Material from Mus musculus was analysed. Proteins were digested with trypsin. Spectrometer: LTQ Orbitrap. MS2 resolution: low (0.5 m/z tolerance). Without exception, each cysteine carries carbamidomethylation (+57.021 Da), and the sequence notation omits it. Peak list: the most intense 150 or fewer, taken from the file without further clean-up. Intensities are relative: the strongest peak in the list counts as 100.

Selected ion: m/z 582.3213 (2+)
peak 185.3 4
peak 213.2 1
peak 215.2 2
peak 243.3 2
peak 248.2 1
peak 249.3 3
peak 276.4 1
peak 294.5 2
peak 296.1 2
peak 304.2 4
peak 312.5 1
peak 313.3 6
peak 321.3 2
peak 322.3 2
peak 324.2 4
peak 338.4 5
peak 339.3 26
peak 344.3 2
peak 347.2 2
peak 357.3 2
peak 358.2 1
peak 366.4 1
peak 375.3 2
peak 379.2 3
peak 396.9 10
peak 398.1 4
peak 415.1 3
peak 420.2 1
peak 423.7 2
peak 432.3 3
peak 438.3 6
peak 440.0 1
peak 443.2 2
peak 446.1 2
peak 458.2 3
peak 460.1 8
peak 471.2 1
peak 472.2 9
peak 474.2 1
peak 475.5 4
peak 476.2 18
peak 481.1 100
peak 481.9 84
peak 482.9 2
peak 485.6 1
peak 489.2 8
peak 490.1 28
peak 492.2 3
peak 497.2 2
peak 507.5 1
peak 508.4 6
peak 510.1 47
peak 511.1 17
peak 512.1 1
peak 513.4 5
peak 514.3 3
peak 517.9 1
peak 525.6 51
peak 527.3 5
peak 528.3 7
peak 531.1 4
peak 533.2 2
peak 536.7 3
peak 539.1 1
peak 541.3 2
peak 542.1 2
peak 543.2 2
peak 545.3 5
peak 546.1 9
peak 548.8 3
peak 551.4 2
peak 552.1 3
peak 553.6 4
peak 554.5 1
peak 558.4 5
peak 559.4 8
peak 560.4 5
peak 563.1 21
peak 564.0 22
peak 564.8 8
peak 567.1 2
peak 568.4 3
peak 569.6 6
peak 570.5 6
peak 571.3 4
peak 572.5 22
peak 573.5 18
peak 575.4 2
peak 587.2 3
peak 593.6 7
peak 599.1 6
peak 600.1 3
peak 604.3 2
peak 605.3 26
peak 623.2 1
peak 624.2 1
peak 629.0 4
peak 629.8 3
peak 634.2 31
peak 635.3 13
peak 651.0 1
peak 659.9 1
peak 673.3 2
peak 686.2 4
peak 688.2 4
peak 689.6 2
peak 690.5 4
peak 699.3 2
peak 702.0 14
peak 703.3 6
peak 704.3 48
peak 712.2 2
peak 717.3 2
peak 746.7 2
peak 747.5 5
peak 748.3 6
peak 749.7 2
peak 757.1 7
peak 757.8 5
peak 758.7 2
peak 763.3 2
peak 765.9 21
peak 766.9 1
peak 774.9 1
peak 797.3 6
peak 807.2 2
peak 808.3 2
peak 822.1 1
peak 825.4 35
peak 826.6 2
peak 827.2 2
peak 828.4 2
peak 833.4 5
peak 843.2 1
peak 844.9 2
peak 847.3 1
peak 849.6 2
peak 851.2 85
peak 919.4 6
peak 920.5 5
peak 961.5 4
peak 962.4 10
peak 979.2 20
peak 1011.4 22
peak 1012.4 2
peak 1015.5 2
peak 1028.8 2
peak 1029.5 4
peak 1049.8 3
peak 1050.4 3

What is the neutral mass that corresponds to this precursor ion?
Mass (neutral) 1162.628 Da, computed as (m/z − 1.00728) × 2.

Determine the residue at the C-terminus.
Lysine, written K.

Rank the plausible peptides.
LAQFVEHWK[Label:13C(6)] (confident, 99%)

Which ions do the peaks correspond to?
313.3 b(3), 339.3 y(2), 443.2 b(4)-NH3, 458.2 y(3)-H2O, 460.1 b(4), 476.2 y(3), 490.1 y(7)^2, 525.6 y(8)^2, 541.3 b(5)-H2O, 559.4 b(5), 587.2 y(4)-H2O, 605.3 y(4), 688.2 b(6), 704.3 y(5), 825.4 b(7), 833.4 y(6)-H2O, 851.2 y(6), 961.5 y(7)-H2O, 962.4 y(7)-NH3, 979.2 y(7), 1011.4 b(8), 1012.4 b(8) iso1, 1050.4 y(8)

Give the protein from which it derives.
Spectrin alpha chain, non-erythrocytic 1 (Sptan1, P16546), residues 1845 to 1853.

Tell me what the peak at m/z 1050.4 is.
The identity of the m/z 1050.4 peak is y(8): the last 8 residues (AQFVEHWK), charge 1+.

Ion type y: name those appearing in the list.
y2, y3, y4, y5, y6, y7 and y8.

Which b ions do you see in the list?
b3, b4, b5, b6, b7 and b8.